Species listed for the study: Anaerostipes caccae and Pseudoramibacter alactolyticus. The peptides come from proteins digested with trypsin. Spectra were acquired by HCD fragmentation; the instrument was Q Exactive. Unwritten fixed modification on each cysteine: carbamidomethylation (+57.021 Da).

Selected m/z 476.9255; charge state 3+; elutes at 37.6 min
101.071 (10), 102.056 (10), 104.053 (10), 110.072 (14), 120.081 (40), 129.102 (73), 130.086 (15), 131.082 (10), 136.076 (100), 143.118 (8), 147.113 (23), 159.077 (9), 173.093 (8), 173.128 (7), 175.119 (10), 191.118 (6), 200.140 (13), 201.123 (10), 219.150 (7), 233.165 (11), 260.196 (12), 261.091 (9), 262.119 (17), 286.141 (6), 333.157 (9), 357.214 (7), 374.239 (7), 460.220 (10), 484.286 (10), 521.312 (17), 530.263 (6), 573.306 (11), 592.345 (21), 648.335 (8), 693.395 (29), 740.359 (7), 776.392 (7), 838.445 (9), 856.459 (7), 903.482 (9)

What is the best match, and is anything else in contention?
AKEMIYTAFNIK - firm

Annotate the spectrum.
136.076 -> Imm-Y, 129.102 -> y1-H2O, 120.081 -> Imm-F, 693.395 -> y6, 147.113 -> y1, 592.345 -> y5, 262.119 -> internal-FN, 521.312 -> y4, 130.086 -> y1-NH3, 200.140 -> b2, 260.196 -> y2, 573.306 -> b5, 104.053 -> Imm-M, 460.220 -> b4, 102.056 -> Imm-E, 838.445 -> y7-H2O, 261.091 -> internal-EM, 333.157 -> internal-AFN, 173.093 -> internal-TA, 374.239 -> y3, 856.459 -> y7, 357.214 -> y3-NH3

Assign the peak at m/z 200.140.
m/z 200.140 is labelled b2, which refers to the first 2 residues (AK), charge 1+.

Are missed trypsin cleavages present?
1 (after K2).

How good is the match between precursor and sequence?
The error is +4.5 ppm, given a calculated m/z of 476.9234.